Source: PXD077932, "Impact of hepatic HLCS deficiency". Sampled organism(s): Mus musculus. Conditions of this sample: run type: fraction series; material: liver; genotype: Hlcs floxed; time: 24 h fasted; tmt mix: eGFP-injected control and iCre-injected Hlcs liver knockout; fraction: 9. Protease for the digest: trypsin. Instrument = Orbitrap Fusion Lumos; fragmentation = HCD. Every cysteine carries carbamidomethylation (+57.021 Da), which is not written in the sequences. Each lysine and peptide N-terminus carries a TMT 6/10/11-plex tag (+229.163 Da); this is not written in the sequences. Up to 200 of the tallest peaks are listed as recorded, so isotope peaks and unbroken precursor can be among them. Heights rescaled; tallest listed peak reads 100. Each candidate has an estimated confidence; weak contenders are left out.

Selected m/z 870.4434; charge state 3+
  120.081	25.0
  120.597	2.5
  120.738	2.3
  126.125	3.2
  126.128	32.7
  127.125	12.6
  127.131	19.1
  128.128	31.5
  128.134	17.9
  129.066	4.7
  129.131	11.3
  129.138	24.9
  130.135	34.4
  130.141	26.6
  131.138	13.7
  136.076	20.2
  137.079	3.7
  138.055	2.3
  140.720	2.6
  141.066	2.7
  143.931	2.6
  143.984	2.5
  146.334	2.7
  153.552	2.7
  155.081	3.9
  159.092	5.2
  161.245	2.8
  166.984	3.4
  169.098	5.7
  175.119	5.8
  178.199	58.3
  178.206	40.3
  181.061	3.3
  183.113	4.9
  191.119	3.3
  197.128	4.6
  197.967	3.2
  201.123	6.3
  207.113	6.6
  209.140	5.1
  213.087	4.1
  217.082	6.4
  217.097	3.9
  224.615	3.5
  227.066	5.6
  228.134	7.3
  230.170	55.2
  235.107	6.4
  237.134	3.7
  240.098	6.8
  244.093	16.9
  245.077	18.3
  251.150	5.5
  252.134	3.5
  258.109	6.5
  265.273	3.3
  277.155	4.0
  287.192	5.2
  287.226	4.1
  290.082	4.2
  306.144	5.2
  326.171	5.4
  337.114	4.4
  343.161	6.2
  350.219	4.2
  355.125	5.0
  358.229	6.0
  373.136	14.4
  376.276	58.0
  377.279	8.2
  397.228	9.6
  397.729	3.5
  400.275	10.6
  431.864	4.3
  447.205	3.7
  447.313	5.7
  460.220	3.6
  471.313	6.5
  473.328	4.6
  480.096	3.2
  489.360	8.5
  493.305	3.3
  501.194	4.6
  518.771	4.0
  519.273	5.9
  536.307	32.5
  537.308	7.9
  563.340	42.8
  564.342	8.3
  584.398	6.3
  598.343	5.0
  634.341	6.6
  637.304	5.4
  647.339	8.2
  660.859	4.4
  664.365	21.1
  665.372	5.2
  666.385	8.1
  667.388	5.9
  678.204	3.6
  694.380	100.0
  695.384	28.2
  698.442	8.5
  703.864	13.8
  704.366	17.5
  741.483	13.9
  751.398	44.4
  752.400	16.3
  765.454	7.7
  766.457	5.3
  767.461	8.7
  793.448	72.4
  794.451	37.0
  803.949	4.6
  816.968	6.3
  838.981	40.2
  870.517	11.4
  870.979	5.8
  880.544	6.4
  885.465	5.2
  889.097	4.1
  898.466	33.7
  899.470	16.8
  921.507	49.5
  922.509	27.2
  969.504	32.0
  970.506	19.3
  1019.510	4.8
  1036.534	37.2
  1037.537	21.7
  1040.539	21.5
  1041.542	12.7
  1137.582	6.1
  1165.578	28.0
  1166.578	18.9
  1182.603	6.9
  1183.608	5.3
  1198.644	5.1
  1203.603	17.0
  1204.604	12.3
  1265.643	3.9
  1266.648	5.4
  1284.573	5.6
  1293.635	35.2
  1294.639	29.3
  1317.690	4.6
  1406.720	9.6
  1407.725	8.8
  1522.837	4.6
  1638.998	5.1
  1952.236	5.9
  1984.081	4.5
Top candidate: GLYMVQDEQLYAAFSQCK
Reliability: 0.99
PTMs: only the fixed ones
Chemical formula: C111[13C]8H183N25[15N]2O34S2
Calculated mass: 2608.3071 Da
Mass error: +0.5 ppm
Backbone bonds with an ion: 17 of 17
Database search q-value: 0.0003
From protein: Dihydropyrimidinase (Dpys, Q9EQF5)
Protein positions: 166-183
Taxon: Mus musculus
Neutral mass: 2608.308 Da
Order not shown by the fragments: none
Interpreted peaks:
120.08 → Imm-F
126.13 → reporter ion
126.13 → reporter ion
127.13 → reporter ion
127.13 → reporter ion
128.13 → reporter ion
128.13 → reporter ion
129.13 → reporter ion
129.14 → reporter ion
130.14 → reporter ion
130.14 → reporter ion
131.14 → reporter ion
136.08 → Imm-Y
137.08 → Imm-Y isotope
207.11 → internal-YA-CO
217.08 → internal-DE-CO
227.07 → internal-DE-H2O
228.13 → internal-VQ
230.17 → whole tag
235.11 → internal-YA
240.10 → internal-EQ-H2O
244.09 → internal-QD
245.08 → internal-DE
258.11 → internal-EQ
277.16 → internal-LY
287.19 → b1
306.14 → internal-YAA
343.16 → internal-VQD
355.13 → internal-QDE-H2O
373.14 → internal-QDE
376.28 → y1
377.28 → y1 isotope
400.28 → b2
501.19 → internal-QDEQ
536.31 → y2
537.31 → y2 isotope
563.34 → b3
564.34 → b3 isotope
647.34 → y3-NH3
664.37 → y3
665.37 → y3 isotope
666.39 → a4
667.39 → a4 isotope
694.38 → b4
695.38 → b4 isotope
751.40 → y4
752.40 → y4 isotope
765.45 → a5
766.46 → a5 isotope
793.45 → b5
794.45 → b5 isotope
898.47 → y5
899.47 → y5 isotope
921.51 → b6
922.51 → b6 isotope
969.50 → y6
970.51 → y6 isotope
1019.51 → b7-NH3
1036.53 → b7
1037.54 → b7 isotope
1040.54 → y7
1041.54 → y7 isotope
1137.58 → a8
1165.58 → b8
1166.58 → b8 isotope
1203.60 → y8
1204.60 → y8 isotope
1265.64 → a9
1266.65 → a9 isotope
1293.64 → b9
1294.64 → b9 isotope
1406.72 → b10
1407.73 → b10 isotope